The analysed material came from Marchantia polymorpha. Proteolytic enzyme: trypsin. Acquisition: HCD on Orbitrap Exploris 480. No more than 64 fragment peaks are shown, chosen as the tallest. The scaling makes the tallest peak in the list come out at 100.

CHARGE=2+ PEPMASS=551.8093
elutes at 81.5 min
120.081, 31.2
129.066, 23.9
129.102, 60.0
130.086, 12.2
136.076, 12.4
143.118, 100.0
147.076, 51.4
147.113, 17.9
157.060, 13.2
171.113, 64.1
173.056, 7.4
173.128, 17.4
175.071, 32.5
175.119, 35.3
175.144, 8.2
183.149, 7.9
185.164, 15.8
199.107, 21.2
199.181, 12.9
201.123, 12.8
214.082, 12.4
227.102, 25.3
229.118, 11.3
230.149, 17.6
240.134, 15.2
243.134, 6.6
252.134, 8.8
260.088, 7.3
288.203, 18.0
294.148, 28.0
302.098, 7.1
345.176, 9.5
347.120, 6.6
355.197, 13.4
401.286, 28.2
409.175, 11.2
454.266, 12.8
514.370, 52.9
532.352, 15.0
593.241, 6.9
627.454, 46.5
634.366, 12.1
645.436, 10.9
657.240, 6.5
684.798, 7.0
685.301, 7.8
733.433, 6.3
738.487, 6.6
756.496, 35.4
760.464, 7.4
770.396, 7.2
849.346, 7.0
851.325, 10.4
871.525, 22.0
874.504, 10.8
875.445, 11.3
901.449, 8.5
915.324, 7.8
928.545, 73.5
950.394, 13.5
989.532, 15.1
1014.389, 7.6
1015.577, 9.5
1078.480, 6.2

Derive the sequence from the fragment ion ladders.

Neutral precursor mass: 1101.604 Da, from m/z 551.8093 at charge 2+.

In the y series, reading runs from the C-terminus and begins at water plus a proton (19.018):
y1 175.119: +156.101 = R
y2 288.203: +113.084 = L/I
y3 401.286: +113.083 = L/I
y4 514.370: +113.084 = L/I
y5 627.454: +113.084 = L/I
y6 756.496: +129.042 = E
y7 871.525: +115.029 = D
y8 928.545: +57.020 = G
y9 1015.577: +87.032 = S
Delta (MH+ - last y): 87.03 = S

Here is the b series, read from the N-terminus and starting from a proton (1.007):
b2 175.071: +174.064 = maybe S + S
b4 347.120: +172.049 = tentatively D + G, order unknown

matched_peptide = SSGDELLLIR; calculated_mass = 1101.603 Da. The masses do not tell L from I, so that choice is not read from the ladders.

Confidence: confident, 99%
Identified fragments:
928.545,y8
514.370,y4
147.076,a2
627.454,y5
756.496,y6
175.119,y1
175.071,b2
401.286,y3
871.525,y7
288.203,y2
157.060,b2-H2O
214.082,b3-H2O
1015.577,y9
260.088,internal SGD
302.098,internal GDE
347.120,b4
738.487,y6-H2O